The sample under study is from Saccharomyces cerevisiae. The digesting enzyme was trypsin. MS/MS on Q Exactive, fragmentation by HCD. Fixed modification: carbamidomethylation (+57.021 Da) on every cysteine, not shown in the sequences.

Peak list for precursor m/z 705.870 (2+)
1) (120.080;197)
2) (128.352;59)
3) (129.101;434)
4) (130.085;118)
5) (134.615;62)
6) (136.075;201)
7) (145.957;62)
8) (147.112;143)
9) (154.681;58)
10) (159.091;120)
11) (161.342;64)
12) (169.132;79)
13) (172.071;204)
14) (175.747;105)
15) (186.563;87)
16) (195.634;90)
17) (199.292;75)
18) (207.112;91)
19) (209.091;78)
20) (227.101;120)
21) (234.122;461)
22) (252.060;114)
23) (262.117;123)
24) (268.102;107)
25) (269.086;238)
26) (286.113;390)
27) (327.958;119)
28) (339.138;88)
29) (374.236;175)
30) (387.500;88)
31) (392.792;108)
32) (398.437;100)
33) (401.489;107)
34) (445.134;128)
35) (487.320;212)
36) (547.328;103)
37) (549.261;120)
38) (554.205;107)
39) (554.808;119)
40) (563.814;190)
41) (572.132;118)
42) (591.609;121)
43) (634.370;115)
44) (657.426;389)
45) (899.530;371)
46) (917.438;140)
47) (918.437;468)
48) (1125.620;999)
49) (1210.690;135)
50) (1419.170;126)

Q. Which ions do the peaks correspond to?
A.
147.112  y1 +K
374.236  y4 +GGI
487.320  y5 +I
657.426  y7 +GI
899.530  y9 +NQ
1125.620  y11 +PE
172.071  b2 +NG
286.113  b3 +N
129.101  y1-H2O
130.085  y1-NH3
268.102  b3-H2O
269.086  b3-NH3
209.091  PE-H2O internal
227.101  PE internal

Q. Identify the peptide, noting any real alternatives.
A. NGNPENQGIIGGIK - 99%

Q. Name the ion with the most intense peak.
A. That's y11 at m/z 1125.620, in other words the last 11 residues (PENQGIIGGIK), charge 1+.